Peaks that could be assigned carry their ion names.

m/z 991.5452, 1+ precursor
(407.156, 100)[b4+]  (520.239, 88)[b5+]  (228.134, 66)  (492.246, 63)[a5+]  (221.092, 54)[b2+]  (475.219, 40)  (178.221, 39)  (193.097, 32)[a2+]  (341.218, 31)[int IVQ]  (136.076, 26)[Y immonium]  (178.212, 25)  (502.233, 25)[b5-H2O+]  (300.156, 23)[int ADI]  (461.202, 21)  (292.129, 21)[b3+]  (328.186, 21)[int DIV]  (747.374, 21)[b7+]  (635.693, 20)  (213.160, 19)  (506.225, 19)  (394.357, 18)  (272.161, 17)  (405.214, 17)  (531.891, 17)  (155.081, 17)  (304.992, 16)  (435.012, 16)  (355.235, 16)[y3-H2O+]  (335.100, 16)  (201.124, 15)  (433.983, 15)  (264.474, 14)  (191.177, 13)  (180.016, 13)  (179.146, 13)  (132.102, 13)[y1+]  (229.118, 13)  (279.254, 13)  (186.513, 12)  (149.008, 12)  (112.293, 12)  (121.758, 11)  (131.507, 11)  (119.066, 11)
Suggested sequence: GYADIVQLL [0.99]
Modifications: none | Formula: C46H74N10O14 | Monoisotopic mass: 990.5386 Da | Explained intensity: 49% | Backbone bonds with an ion: 6 of 8 | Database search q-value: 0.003 | Source protein: Osteoclast-stimulating factor 1 (OSTF1, Q92882) | Position in protein: 151-159 | Taxon: Homo sapiens | Observed mass: 990.538 Da

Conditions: The sample is from Homo sapiens. Conditions of this sample: extract: HLA-I bound peptides (immunoprecipitation). Was there a digestion step? No, the peptides were measured without protease treatment. Instrument: Orbitrap Fusion Lumos (fragmentation by HCD).